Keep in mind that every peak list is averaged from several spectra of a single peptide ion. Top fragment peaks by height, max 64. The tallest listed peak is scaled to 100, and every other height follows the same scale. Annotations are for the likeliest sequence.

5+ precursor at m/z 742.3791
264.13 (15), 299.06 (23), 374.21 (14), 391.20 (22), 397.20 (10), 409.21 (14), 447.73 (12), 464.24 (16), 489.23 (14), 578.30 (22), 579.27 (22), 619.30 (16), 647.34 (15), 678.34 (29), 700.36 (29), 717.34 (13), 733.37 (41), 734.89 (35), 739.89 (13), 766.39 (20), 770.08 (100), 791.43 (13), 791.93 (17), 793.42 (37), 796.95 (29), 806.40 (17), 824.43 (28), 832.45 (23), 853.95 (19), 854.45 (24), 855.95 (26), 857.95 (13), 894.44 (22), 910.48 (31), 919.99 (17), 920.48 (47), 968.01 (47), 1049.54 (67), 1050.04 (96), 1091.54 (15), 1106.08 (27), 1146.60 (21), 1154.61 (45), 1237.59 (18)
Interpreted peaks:
391.20 → y3 +TDR
733.37 → y6 +TQL
832.45 → y7 +V
1146.60 → y10 +GEK
647.34 → y11^2 +F
739.89 → y13^2 +GK
853.95 → y15^2 +DL
910.48 → y16^2 +L
968.01 → y17^2 +D
1049.54 → y18^2 +Y
1106.08 → y19^2 +L
1154.61 → y20^2 +P
770.08 → y20^3
824.43 → y21^3 +Y
578.30 → b5
397.20 → b7^2 +SQ
894.44 → b8 +T
447.73 → b8^2
1237.59 → b11 +SQQ
619.30 → b11^2
374.21 → int YPL
489.23 → int PLYD
717.34 → int PLYDLD
854.45 → y15^2+i
1050.04 → y18^2+i
Candidate sequences:
- AQQIHSQTSQQYPLYDLDLGKFGEKVTQLTDR: very strong, 99%
Molecular formula: C163H255N45O54
Share of listed intensity explained: 64%
Cleavages seen: 16 of 31
Protein match: Desmoplakin (DSP, P15924)
Position in protein: 835-866

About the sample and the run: The sample was obtained from Homo sapiens. Ions fragmented via HCD.